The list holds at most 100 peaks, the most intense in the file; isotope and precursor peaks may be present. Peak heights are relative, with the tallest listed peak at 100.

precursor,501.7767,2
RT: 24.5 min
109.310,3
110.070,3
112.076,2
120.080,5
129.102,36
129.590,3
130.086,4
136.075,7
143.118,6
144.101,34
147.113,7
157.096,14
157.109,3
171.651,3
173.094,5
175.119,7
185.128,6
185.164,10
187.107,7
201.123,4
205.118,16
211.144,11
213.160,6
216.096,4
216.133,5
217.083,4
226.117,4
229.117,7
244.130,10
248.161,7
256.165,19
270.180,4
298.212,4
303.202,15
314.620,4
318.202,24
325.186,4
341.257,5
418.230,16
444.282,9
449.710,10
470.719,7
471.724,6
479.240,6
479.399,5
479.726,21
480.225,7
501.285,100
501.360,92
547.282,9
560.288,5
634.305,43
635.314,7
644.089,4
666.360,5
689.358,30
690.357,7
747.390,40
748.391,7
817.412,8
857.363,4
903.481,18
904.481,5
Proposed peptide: VGVLSEDK[+27.9949]K
Certainty: fairly confident
Modifications: formylation on K8 | Molecular formula: C43H75N11O16 | Monoisotopic mass: 1001.5393 Da | Error: -0.5 ppm | Share of listed intensity explained: 29% | Cleavages seen: 7 of 8 | Neutral mass: 1001.539 Da
Peak annotations:
ion	m/z
y1	147.113
y2	303.202
y3	418.230
y5	634.305
y6	747.390
y8	903.481
b2	157.096
b3	256.165
y1-NH3	130.086
a2	129.102
internal-GVL	270.180
y5 13C	635.314
y6 13C	748.391
y8 13C	904.481

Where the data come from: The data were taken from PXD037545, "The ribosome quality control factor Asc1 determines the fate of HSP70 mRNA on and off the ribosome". The analysed material came from Saccharomyces cerevisiae. Asc1-3xFLAG yeast in YPD at 25°C, heat shocked 1 h at 42°C; glass-bead lysis; anti-FLAG M2 bead IP; in-gel trypsin digest; C18 nanoLC with 2-35% acetonitrile gradient; Orbitrap Fusion MS/MS. Conditions of this sample: strain: BY4741; material: cell lysate; genotype: Asc1-3xFLAG tagged; treatment: heat shock 42°C; time: 1 h; medium: YPD; extract: anti-FLAG immunoprecipitation. Digestion protease: trypsin. Measured on Orbitrap Fusion.